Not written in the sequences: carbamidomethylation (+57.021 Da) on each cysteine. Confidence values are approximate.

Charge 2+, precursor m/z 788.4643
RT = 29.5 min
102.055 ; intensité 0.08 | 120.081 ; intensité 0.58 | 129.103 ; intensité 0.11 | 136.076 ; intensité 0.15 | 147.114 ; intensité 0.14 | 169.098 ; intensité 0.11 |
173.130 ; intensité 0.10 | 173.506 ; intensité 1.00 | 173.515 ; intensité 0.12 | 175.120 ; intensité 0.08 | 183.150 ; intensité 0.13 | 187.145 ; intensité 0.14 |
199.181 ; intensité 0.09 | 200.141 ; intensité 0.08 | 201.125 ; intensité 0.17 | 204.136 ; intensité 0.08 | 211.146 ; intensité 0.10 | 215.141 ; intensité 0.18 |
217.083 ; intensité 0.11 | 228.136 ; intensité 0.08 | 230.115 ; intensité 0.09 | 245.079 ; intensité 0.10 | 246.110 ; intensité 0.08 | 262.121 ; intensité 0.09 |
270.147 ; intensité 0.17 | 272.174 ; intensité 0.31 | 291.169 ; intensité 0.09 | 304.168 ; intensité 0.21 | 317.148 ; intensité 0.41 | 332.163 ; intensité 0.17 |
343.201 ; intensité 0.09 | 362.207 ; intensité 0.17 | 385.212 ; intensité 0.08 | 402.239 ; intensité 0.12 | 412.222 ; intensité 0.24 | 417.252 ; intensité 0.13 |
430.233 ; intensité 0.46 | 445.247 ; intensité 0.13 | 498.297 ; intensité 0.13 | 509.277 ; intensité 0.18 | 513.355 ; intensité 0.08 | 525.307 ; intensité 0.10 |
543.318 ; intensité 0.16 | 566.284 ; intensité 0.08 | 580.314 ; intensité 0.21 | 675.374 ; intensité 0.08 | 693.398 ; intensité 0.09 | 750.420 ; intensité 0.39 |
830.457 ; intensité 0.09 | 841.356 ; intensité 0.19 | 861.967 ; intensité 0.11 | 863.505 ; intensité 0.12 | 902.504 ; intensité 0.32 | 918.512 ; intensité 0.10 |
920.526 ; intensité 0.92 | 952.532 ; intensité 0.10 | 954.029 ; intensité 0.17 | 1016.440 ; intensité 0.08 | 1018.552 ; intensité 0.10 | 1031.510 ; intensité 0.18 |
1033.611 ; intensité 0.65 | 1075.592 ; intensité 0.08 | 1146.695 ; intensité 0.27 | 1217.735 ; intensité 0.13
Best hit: ISSAAILGLGIAFAGSK (prob. 0.99)
Elemental formula: C72H122N18O21
Theoretical neutral mass: 1574.9032 Da
Precursor mass error: +6.9 ppm
Cleavages seen: 13 of 16
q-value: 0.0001
Species: Saccharomyces cerevisiae
Observed mass: 1574.914 Da
What each peak is:
147.114 → y1
291.169 → y3
362.207 → y4
509.277 → y5
580.314 → y6
693.398 → y7
750.420 → y8
863.505 → y9
920.526 → y10
1033.611 → y11
1146.695 → y12
1217.735 → y13
201.125 → b2
430.233 → b5
543.318 → b6
129.103 → y1-H2O
270.147 → b3-H2O
412.222 → b5-H2O
525.307 → b6-H2O
173.130 → a2
402.239 → a5
228.136 → internal GLG
230.115 → internal SAA
246.110 → internal SSA
317.148 → internal SSAA
343.201 → internal SAAI
120.081 → F immonium

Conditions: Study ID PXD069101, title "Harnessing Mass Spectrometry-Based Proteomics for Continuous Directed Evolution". In terms of species, the sample is from Saccharomyces cerevisiae. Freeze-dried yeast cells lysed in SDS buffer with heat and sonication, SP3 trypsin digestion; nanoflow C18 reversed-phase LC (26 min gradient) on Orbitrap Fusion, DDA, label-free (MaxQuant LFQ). Conditions of this sample: method: nano C18 LC, Orbitrap Fusion DDA, label-free. Protein digestion was performed with trypsin. Fragmented using HCD.